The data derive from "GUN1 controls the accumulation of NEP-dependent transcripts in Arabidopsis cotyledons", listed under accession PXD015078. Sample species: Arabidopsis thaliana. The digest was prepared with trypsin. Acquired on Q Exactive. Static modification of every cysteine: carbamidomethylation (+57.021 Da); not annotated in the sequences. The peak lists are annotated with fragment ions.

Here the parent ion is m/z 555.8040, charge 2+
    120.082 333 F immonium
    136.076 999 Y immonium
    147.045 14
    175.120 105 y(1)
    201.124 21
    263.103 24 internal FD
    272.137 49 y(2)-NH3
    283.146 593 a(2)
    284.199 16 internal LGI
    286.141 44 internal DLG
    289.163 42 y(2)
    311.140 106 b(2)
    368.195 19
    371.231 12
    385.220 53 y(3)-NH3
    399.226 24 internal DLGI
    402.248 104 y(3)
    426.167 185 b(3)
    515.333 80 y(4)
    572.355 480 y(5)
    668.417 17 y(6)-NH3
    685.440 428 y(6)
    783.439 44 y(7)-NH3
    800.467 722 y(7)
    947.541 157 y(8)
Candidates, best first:
1. YFDLGILNR, high, 99%
Modifications: none
Formula: C52H79N13O14
Calculated mass: 1109.5869 Da
Precursor error: +5.8 ppm
Explained intensity: 99%
Backbone bonds with an ion: 8 of 8
Precursor neutral mass: 1109.593 Da
Residues the ladder does not order: none